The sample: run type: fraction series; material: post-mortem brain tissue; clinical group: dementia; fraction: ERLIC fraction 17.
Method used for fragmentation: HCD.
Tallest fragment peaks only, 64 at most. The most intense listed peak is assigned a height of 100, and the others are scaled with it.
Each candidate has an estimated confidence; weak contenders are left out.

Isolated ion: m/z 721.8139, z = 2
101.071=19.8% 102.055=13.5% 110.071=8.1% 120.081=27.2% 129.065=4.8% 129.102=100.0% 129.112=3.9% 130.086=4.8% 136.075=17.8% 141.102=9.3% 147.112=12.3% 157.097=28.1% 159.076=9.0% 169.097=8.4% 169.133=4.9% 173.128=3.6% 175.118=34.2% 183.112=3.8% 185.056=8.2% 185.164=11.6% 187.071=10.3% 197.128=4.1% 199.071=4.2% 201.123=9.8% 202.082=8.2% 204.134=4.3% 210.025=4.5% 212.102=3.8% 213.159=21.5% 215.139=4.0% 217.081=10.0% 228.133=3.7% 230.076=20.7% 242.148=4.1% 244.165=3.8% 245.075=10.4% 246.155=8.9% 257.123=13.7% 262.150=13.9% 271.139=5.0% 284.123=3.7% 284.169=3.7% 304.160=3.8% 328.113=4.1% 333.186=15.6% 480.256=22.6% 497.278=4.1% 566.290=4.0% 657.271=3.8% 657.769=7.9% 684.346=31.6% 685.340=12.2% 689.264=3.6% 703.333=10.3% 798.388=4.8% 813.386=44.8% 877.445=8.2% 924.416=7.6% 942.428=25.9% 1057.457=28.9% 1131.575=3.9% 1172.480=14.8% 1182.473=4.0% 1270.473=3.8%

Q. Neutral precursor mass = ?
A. Multiplying (m/z − 1.00728) by 2 gives a neutral mass of 1441.613 Da.

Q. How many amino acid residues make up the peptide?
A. Peptide length = 13 residues.

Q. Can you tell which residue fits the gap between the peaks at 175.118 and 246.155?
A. Between the peaks lies a gap of 71.037, matching alanine (A), for which the residue mass is 71.037.

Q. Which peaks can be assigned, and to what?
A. 175.118 -> y1, 246.155 -> y2, 333.186 -> y3, 480.256 -> y4, 684.346 -> y6, 813.386 -> y7, 942.428 -> y8, 1057.457 -> y9, 1172.480 -> y10, 157.097 -> b2, 271.139 -> b3, 924.416 -> y8-H2O, 129.102 -> a2, 159.076 -> internal SA, 187.071 -> internal EG, 202.082 -> internal ND-CO, 217.081 -> internal N(+0.98)E-CO, 230.076 -> internal ND, 245.075 -> internal N(+0.98)E, 102.055 -> imm. E, 120.081 -> imm. F, 129.112 -> imm. R

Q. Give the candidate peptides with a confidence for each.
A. GVNDN(+0.98)EEGFFSAR
Certainty: 0.99
Not ruled out: none close